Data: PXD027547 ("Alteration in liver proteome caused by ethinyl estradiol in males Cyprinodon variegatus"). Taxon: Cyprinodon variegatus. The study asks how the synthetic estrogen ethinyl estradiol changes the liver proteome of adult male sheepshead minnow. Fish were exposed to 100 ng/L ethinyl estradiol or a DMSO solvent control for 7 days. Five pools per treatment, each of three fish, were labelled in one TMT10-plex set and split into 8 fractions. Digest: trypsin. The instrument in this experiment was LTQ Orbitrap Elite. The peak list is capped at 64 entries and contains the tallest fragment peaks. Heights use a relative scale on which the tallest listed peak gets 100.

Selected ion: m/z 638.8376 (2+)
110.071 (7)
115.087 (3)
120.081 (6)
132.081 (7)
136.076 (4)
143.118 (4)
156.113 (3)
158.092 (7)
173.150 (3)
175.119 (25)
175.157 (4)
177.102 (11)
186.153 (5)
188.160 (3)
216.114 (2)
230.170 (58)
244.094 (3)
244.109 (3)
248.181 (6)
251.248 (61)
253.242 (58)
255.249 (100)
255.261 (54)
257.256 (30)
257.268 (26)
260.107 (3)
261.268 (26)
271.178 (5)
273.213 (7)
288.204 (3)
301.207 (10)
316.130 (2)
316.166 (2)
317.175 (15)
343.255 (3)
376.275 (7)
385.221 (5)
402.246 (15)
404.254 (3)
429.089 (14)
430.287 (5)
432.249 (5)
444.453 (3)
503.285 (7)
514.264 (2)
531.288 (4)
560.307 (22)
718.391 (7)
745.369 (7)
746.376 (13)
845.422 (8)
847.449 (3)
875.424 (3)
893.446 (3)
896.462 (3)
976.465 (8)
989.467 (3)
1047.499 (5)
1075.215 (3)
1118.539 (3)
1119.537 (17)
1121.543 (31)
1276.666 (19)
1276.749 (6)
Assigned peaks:
- y1-NH3, 158.092
- y1, 175.119
- intact tag, 230.170
- y2-NH3, 271.178
- a1, 273.213
- y2, 288.204
- b1, 301.207
- y4-NH3, 385.221
- y4, 402.246
- a2, 404.254
- b2, 432.249
- b3, 503.285
- y5-NH3, 514.264
- y5, 531.288
- b4, 560.307
- a5, 718.391
- b5, 746.376
- y8, 845.422
- b6, 875.424
- y9, 976.465
- b8, 989.467
- prec, 1276.666
Match: (tmt)-AMAGWEGGIR (high)
Elemental formula: C53[13C]4H90N15[15N]O15S
Theoretical neutral mass: 1275.6597 Da
Error: +0.8 ppm
Share of listed intensity explained: 30%
Bond coverage: 8 of 9
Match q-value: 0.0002
Protein's organism: Cyprinodon variegatus
Precursor neutral mass: 1275.661 Da
Residues whose order the peaks leave open: none